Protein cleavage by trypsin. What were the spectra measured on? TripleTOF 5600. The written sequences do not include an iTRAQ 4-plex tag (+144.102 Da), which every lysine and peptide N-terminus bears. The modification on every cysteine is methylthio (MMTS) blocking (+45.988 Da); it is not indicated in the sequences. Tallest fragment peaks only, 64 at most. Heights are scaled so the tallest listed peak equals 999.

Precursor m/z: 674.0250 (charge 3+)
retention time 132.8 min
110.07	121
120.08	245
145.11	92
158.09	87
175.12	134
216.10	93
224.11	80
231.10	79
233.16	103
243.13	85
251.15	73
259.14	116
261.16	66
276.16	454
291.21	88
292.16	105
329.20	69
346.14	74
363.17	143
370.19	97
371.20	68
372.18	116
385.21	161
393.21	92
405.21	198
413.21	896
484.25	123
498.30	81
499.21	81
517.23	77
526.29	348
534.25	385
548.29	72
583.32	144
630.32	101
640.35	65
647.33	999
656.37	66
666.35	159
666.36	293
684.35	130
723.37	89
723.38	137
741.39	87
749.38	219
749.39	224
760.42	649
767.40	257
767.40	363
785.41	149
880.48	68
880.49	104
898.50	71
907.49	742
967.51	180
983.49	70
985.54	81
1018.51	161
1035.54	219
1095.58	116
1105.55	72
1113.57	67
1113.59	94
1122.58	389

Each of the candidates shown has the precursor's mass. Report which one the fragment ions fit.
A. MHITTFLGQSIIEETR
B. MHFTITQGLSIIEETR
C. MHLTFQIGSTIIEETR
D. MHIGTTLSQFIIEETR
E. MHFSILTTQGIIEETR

Selected: D, MHIGTTLSQFIIEETR. b and y ions matched: 8 for A, 7 for B, 8 for C, 19 for D and 7 for E.

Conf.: 0.99
Explained peaks:
175.12,y1 +R
276.16,y2 +T
405.21,y3 +E
534.25,y4 +E
647.33,y5 +I
760.42,y6 +I
907.49,y7 +F
1035.54,y8 +Q
1122.58,y9 +S
413.21,b2 +MH
526.29,b3 +I
583.32,b4 +G
292.16,b4^2
684.35,b5 +T
785.41,b6 +T
393.21,b6^2
898.50,b7 +L
985.54,b8 +S
1113.59,b9 +Q
158.09,y1-NH3
259.14,y2-NH3
517.23,y4-NH3
630.32,y5-NH3
1018.51,y8-NH3
1105.55,y9-NH3
666.35,b5-H2O
767.40,b6-H2O
880.49,b7-H2O
967.51,b8-H2O
484.25,b8-H2O^2
1095.58,b9-H2O
548.29,b9-H2O^2
385.21,a2
498.30,a3
656.37,a5
216.10,internal SQ
233.16,internal FI-CO
243.13,internal IE
251.15,internal HI
261.16,internal FI
110.07,immonium H
120.08,immonium F
145.11,cleaved tag